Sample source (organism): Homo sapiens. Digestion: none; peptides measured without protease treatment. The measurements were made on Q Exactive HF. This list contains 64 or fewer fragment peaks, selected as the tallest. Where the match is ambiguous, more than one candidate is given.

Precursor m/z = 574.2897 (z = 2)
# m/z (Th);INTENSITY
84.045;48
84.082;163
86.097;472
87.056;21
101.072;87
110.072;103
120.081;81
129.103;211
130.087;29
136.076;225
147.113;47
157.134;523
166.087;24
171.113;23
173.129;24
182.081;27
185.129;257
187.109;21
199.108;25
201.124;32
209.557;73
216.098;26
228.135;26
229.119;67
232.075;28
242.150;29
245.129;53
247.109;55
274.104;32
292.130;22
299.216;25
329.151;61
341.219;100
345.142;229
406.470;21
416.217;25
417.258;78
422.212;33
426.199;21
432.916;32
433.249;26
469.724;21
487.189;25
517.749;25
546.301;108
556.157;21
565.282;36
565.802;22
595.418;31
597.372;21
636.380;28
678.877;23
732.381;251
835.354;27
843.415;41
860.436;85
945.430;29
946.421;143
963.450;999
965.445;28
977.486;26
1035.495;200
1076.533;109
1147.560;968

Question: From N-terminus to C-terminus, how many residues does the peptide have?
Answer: A total of 9 residues.

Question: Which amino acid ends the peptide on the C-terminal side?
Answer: K, that is, lysine.

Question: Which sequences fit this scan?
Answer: AICQWERNK (prob. 0.99)

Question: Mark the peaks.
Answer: imm. E-H2O 84.045; imm. K-NH3 84.082; imm. L/I 86.097; imm. N 87.056; imm. Q 101.072; y1-H2O 129.103; y1-NH3 130.087; y1 147.113; a2 157.134; b2 185.129; internal CQ 232.075; y3 417.258; y6-NH3++ 422.212; y4 546.301; prec-H2O++ 565.282; y5 732.381; y6-NH3 843.415; y6 860.436; y7-H2O 945.430; y7-NH3 946.421; y7 963.450; y8 1076.533

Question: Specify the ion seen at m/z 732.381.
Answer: At m/z 732.381: y5, corresponding to the last 5 residues (WERNK), charge 1+.